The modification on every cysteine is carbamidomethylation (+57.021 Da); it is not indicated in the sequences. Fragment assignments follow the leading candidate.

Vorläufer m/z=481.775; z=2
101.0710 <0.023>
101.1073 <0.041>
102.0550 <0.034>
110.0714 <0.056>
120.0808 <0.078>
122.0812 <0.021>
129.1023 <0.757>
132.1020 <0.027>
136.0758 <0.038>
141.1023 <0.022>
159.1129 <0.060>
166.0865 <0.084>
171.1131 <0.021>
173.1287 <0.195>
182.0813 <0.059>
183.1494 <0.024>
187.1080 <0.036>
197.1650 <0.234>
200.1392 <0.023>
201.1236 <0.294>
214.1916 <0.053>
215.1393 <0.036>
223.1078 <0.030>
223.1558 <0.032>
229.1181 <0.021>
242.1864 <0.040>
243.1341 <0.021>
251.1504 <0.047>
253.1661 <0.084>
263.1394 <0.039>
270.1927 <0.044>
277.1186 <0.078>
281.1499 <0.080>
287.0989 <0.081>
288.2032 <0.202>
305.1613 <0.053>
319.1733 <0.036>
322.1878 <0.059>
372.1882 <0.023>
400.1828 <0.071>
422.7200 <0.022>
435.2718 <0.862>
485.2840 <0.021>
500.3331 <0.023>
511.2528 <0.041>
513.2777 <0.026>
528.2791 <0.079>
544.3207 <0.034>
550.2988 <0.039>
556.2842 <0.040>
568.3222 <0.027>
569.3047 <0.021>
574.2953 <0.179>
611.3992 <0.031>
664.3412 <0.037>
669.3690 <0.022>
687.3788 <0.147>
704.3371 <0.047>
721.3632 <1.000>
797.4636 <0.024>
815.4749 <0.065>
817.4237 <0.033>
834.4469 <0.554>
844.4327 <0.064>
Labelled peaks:
166.0865 y1
322.1878 y2
435.2718 y3
550.2988 y4
664.3412 y5
721.3632 y6
834.4469 y7
242.1864 b2
528.2791 b5
797.4636 b7
305.1613 y2-NH3
704.3371 y6-NH3
817.4237 y7-NH3
511.2528 b5-NH3
101.1073 a1
214.1916 a2
171.1131 internal IG
201.1236 internal DI-CO
229.1181 internal DI
270.1927 internal IR
287.0989 internal GND
400.1828 internal IGND
120.0808 imm(F)
Interpretation: KIGNDIRF
Match confidence: 99%
PTMs: none
Calculated monoisotopic mass: 961.5345 Da
Cleavages seen: 7 of 7
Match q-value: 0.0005
Protein match: Probable fumarate hydratase, mitochondrial (fum-1, O17214)
Protein positions: 328-335
Taxon: Caenorhabditis elegans
Observed mass: 961.535 Da
Termini: one end was not made by the enzyme
Residues the ladder does not order: none

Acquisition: Material from Caenorhabditis elegans was analysed. The sample: strain: syp-4::ha(ie29); gfp::cosa-1(meIs8); genotype: HA-tagged SYP-4, GFP-tagged COSA-1; material: meiotic nuclei from germline; time: young adult (48 hours after L1); medium: peptone-enriched nematode growth medium with E. coli OP50; treatment: bait: anti-HA antibody (SYP-4::HA); extract: anti-HA immunoprecipitation, in-gel digestion. Protease for the digest: chymotrypsin.